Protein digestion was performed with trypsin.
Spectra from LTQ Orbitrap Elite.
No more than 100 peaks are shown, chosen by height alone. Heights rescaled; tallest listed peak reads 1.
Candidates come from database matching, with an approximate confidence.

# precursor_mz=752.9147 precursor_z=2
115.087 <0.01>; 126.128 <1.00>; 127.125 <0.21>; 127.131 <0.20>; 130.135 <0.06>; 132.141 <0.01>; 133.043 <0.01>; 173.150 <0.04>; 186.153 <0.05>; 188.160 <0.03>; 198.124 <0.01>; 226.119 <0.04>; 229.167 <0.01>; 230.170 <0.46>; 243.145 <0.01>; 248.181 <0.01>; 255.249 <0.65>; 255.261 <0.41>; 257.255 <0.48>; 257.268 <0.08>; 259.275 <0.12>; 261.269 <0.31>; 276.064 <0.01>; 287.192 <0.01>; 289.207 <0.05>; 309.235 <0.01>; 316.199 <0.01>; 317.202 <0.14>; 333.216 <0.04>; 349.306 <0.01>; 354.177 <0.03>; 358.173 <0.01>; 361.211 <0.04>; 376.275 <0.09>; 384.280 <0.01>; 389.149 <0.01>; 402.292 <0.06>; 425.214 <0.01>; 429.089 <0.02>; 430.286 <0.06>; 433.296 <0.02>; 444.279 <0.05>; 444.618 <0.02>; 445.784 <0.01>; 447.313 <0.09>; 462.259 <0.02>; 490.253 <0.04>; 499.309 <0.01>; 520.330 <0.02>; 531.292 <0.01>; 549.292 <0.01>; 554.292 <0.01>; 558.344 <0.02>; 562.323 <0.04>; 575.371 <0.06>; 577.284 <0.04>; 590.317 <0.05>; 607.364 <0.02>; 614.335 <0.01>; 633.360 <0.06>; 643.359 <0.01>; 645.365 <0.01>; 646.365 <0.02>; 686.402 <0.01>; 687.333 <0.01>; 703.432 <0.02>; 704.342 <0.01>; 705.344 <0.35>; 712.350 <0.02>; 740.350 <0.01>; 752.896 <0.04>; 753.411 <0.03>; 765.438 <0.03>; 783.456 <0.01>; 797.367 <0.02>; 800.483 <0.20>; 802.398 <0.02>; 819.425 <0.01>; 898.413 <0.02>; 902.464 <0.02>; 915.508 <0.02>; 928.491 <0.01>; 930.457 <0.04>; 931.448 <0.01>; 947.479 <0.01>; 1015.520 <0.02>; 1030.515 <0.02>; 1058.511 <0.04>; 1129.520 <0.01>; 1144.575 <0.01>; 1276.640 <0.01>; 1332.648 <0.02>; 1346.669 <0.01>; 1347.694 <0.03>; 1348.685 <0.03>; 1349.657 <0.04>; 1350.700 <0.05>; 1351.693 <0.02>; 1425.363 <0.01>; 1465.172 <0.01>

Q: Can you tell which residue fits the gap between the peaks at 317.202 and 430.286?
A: The peaks are 113.084 apart, matching leucine or isoleucine (L/I) with residue mass 113.084.

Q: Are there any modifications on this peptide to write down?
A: Yes, it carries a TMT 6/10/11-plex tag on the N-terminus, carbamidomethylation on C3 and a TMT 6/10/11-plex tag on K9.

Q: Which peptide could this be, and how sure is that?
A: (tmt)-SLC(cam)DPQQAK(tmt) (almost certain)

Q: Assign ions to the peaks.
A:
126.13 reporter
127.13 reporter
127.13 reporter
130.14 reporter
133.04 immonium C(cam)
230.17 cleaved tag
289.21 a1
317.20 b1
354.18 PQQ internal
376.28 y1
389.15 LC(cam)D internal
402.29 a2
425.21 PQQA internal
430.29 b2
447.31 y2
558.34 y3-NH3
562.32 a3
575.37 y3
590.32 b3
686.40 y4-NH3
687.33 b4-H2O
703.43 y4
705.34 b4
783.46 y5-NH3
800.48 y5
802.40 b5
902.46 a6
915.51 y6
930.46 b6
1030.52 a7
1058.51 b7

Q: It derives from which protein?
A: Acyl-coenzyme A oxidase (A0A3Q2D1G6), residues 113 to 121.